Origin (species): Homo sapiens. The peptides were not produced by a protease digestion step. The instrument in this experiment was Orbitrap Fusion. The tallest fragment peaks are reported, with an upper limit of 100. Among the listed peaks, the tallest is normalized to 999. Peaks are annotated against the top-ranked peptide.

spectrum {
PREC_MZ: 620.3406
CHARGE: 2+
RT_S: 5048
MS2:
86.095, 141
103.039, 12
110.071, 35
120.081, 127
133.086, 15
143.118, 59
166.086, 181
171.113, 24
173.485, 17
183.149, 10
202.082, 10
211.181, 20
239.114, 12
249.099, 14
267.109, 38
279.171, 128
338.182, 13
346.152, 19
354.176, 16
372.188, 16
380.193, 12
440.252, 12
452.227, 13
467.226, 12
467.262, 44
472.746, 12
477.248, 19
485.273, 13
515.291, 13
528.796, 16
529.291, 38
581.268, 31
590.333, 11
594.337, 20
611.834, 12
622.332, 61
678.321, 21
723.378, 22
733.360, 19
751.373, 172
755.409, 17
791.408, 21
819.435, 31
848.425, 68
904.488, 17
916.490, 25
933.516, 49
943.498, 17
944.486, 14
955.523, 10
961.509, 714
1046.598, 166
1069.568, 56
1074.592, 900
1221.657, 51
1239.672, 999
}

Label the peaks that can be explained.
166.086,y1
279.171,y2
755.409,y6
955.523,y8
1069.568,y9
171.113,b2
372.188,b4
485.273,b5
622.332,b6
751.373,b7
848.425,b8
961.509,b9
1074.592,b10
354.176,b4-H2O
467.262,b5-H2O
733.360,b7-H2O
943.498,b9-H2O
944.486,b9-NH3
472.746,b9-NH3(2+)
528.796,b10-H2O(2+)
529.291,b10-NH3(2+)
143.118,a2
594.337,a6
723.378,a7
933.516,a9
1046.598,a10
1239.672,prec
202.082,internal-NS
239.114,internal-HE-CO
249.099,internal-HE-H2O
267.109,internal-HE
338.182,internal-SIH
380.193,internal-IHE
452.227,internal-NSIH
467.226,internal-SIHE
477.248,internal-IHEP
86.095,imm(L/I)
110.071,imm(H)
120.081,imm(F)

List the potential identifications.
GLNSIHEPLLF
Confidence in the match: 99%

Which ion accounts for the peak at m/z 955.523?
At m/z 955.523 the ion is y8, which denotes the last 8 residues (SIHEPLLF), charge 1+.

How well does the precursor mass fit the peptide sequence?
Since the calculated m/z is 620.3402, the error works out to +0.6 ppm.